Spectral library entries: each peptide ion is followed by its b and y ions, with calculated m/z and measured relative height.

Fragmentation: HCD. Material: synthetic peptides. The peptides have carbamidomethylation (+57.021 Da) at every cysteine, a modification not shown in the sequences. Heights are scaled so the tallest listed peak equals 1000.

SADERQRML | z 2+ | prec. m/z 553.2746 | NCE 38
"132.102","60" "y1"
"159.076","290" "b2"
"263.142","50" "y2"
"274.103","110" "b3"
"352.205","180" "y5(2+)"
"416.727","1000" "y6(2+)"
"419.243","90" "y3"
"422.207","180" "b7(2+)"
"474.240","60" "y7(2+)"
"487.727","40" "b8(2+)"
"509.759","40" "y8(2+)"
"547.302","170" "y4"
"559.247","60" "b5"
"687.306","30" "b6"

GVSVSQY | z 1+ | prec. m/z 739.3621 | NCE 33
"157.097","455" "b2"
"182.081","136" "y1"
"244.129","1000" "b3"
"310.140","432" "y2"
"343.198","182" "b4"
"397.172","432" "y3"
"430.230","159" "b5"

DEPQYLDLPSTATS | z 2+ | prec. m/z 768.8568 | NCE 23
"106.050","10" "y1"
"207.098","290" "y2"
"245.077","90" "b2"
"278.135","30" "y3"
"379.182","30" "y4"
"466.214","30" "y5"
"470.188","130" "b4"
"563.267","1000" "y6"
"633.251","240" "b5"
"676.351","320" "y7"
"746.336","300" "b6"
"791.378","140" "y8"
"861.362","140" "b7"
"904.462","90" "y9"
"974.447","450" "b8"
"1067.526","60" "y10"
"1071.499","20" "b9"
"1158.531","20" "b10"
"1259.579","10" "b11"
"1292.637","30" "y12"
"1330.616","70" "b12"

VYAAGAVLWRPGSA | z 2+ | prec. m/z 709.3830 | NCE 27
"263.139","680" "b2"
"331.161","320" "y4"
"334.176","660" "b3"
"405.213","120" "b4"
"462.235","90" "b5"
"487.262","390" "y5"
"533.272","340" "b6"
"632.340","180" "b7"
"673.342","870" "y6"
"745.424","70" "b8"
"786.426","1000" "y7"
"885.494","720" "y8"
"931.504","40" "b9"
"956.531","310" "y9"
"1013.553","1000" "y10"
"1084.590","600" "y11"
"1087.605","290" "b10"
"1155.627","630" "y12"

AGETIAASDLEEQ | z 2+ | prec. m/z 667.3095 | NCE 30
"129.066","70" "b2"
"147.076","1000" "y1"
"258.108","840" "b3"
"276.119","280" "y2"
"359.156","200" "b4"
"405.162","90" "y3"
"472.240","140" "b5"
"518.246","60" "y4"
"543.277","120" "b6"
"614.314","110" "b7"
"633.273","20" "y5"
"701.346","30" "b8"
"720.305","70" "y6"
"791.342","50" "y7"
"816.373","100" "b9"
"862.379","80" "y8"
"929.457","40" "b10"
"975.463","20" "y9"
"1058.500","30" "b11"

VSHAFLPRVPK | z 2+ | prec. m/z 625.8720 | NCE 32
"147.113","160" "y1"
"187.108","40" "b2"
"244.166","210" "y2"
"324.167","490" "b3"
"343.234","20" "y3"
"395.204","330" "b4"
"454.759","80" "b8(2+)"
"464.292","30" "y8(2+)"
"499.335","20" "y4"
"504.293","50" "b9(2+)"
"532.822","800" "y9(2+)"
"542.272","180" "b5"
"552.819","30" "b10(2+)"
"576.338","430" "y10(2+)"
"596.388","690" "y5"
"655.356","110" "b6"
"709.472","350" "y6"
"856.540","1000" "y7"
"908.510","40" "b8"
"927.577","890" "y8"
"1007.578","90" "b9"
"1064.636","60" "y9"
"1151.668","20" "y10"

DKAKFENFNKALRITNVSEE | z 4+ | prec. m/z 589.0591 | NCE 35
"148.060","1000" "y1"
"244.129","130" "b2"
"277.103","60" "y2"
"315.166","110" "b3"
"364.135","30" "y3"
"443.261","40" "b4"
"490.745","20" "b8(2+)"
"521.619","20" "b13(3+)"
"547.767","30" "b9(2+)"
"590.330","30" "b5"
"592.997","80" "b15(3+)"
"611.814","40" "b10(2+)"
"631.011","500" "b16(3+)"
"647.333","30" "b11(2+)"
"664.034","150" "b17(3+)"
"687.373","290" "y12(2+)"
"693.044","80" "b18(3+)"
"719.372","30" "b6"
"736.059","20" "b19(3+)"
"781.926","20" "b13(2+)"
"817.928","10" "y14(2+)"
"833.415","20" "b7"
"838.468","30" "b14(2+)"
"888.991","50" "b15(2+)"
"946.013","280" "b16(2+)"
"980.484","20" "b8"
"995.547","50" "b17(2+)"
"1039.063","20" "b18(2+)"
"1094.526","20" "b9"

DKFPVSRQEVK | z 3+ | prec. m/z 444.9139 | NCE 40
"147.113","700" "y1"
"244.129","370" "b2"
"246.181","430" "y2"
"373.711","30" "y6(2+)"
"375.224","20" "y3"
"391.198","320" "b3"
"423.246","90" "y7(2+)"
"471.772","1000" "y8(2+)"
"488.250","30" "b4"
"503.282","30" "y4"
"545.306","170" "y9(2+)"
"659.383","40" "y5"
"746.416","460" "y6"
"845.484","470" "y7"
"942.537","200" "y8"

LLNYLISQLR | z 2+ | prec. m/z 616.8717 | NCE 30
"175.119","90" "y1"
"227.175","390" "b2"
"288.203","70" "y2"
"341.218","370" "b3"
"416.262","50" "y3"
"503.294","440" "y4"
"504.282","250" "b4"
"616.378","1000" "y5"
"729.462","770" "y6"
"892.525","390" "y7"
"1006.568","730" "y8"
"1119.652","60" "y9"

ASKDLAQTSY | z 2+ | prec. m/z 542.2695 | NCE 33
"159.076","90" "b2"
"182.081","1000" "y1"
"269.113","730" "y2"
"287.171","50" "b3"
"293.663","40" "b6(2+)"
"357.693","80" "b7(2+)"
"370.161","130" "y3"
"402.198","230" "b4"
"408.217","40" "b8(2+)"
"515.282","290" "b5"
"586.320","330" "b6"
"682.341","10" "y6"
"714.378","180" "b7"
"815.426","80" "b8"
"902.458","40" "b9"
"925.463","30" "y8"
"1012.495","10" "y9"

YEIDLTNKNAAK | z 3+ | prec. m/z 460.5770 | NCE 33
"147.113","527" "y1"
"218.150","273" "y2"
"289.187","146" "y3"
"293.113","746" "b2"
"323.188","73" "y6(2+)"
"373.711","273" "y7(2+)"
"403.230","436" "y4"
"406.197","36" "b3"
"430.253","600" "y8(2+)"
"487.767","782" "y9(2+)"
"521.224","109" "b4"
"531.325","327" "y5"
"544.309","636" "y10(2+)"
"608.830","273" "y11(2+)"
"645.368","582" "y6"
"746.416","1000" "y7"
"859.500","382" "y8"
"974.527","636" "y9"

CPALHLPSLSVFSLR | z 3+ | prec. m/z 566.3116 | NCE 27
"175.119","30" "y1"
"258.091","20" "b2"
"261.655","40" "y4(2+)"
"288.203","20" "y2"
"290.139","190" "b5(2+)"
"311.190","40" "y5(2+)"
"329.128","50" "b3"
"346.681","210" "b6(2+)"
"354.706","20" "y6(2+)"
"375.235","160" "y3"
"395.207","60" "b7(2+)"
"411.248","20" "y7(2+)"
"438.723","200" "b8(2+)"
"442.212","50" "b4"
"495.266","80" "b9(2+)"
"503.290","1000" "y9(2+)"
"522.303","740" "y4"
"538.781","130" "b10(2+)"
"559.832","80" "y10(2+)"
"579.271","350" "b5"
"588.316","10" "b11(2+)"
"621.372","320" "y5"
"628.362","50" "y11(2+)"
"684.904","20" "y12(2+)"
"692.355","470" "b6"
"708.404","660" "y6"
"720.422","60" "y13(2+)"
"768.948","120" "y14(2+)"
"821.488","170" "y7"
"876.440","100" "b8"
"908.520","210" "y8"
"989.524","60" "b9"
"1005.573","550" "y9"
"1076.556","60" "b10"
"1118.657","10" "y10"

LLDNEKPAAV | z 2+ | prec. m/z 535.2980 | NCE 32
"118.086","220" "y1"
"189.123","150" "y2"
"227.175","380" "b2"
"260.160","10" "y3"
"342.202","110" "b3"
"357.213","400" "y4"
"478.756","40" "y9(2+)"
"485.308","220" "y5"
"585.288","70" "b5"
"614.351","90" "y6"
"713.383","20" "b6"
"728.394","230" "y7"
"810.436","20" "b7"
"843.421","1000" "y8"
"881.473","70" "b8"
"952.510","80" "b9"
"956.505","210" "y9"

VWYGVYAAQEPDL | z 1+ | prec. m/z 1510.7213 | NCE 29
"247.129","100" "y2"
"286.155","290" "b2"
"344.182","1000" "y3"
"449.218","110" "b3"
"473.224","150" "y4"
"506.240","690" "b4"
"601.283","100" "y5"
"605.308","620" "b5"
"672.320","70" "y6"
"743.357","110" "y7"
"768.372","490" "b6"
"839.409","680" "b7"
"906.420","100" "y8"
"910.446","580" "b8"
"1038.504","390" "b9"
"1167.547","640" "b10"